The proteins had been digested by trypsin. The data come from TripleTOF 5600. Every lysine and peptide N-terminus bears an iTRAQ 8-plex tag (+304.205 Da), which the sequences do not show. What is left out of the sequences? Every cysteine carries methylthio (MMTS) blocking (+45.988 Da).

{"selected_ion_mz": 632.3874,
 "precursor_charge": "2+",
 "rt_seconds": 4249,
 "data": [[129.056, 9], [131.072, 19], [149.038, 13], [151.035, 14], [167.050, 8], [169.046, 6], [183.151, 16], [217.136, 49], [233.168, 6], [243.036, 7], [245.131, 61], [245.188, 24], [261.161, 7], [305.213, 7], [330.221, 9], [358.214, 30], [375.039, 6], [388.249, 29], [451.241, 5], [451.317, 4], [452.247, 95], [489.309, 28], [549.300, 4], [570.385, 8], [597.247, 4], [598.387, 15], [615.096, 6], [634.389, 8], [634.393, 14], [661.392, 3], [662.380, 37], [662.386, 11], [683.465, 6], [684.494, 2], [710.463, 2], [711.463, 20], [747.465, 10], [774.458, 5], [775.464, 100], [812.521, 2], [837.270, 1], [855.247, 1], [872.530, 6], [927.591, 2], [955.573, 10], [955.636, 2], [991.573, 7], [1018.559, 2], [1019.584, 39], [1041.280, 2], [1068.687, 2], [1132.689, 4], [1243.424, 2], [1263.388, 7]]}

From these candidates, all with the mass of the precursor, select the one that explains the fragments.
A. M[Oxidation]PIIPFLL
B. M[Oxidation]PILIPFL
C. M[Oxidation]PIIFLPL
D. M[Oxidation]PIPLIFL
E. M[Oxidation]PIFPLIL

A, that is, M[Oxidation]PIIPFLL. For the b and y ions, the match counts are 10 for A, 7 for B, 7 for C, 6 for D and 7 for E.

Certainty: 0.99
Fragment assignments:
| m/z | ion |
|---|---|
| 245.13 | int PF |
| 245.19 | y(2) |
| 261.16 | int FL |
| 305.21 | cleaved tag |
| 358.21 | int IPF |
| 452.25 | b(1) |
| 489.31 | y(4) |
| 549.30 | b(2) |
| 598.39 | b(3)-CH4SO |
| 634.39 | a(3) |
| 662.39 | b(3) |
| 775.46 | b(4) |
| 812.52 | y(7) |
| 872.53 | b(5) |
| 1019.58 | b(6) |
| 1132.69 | b(7) |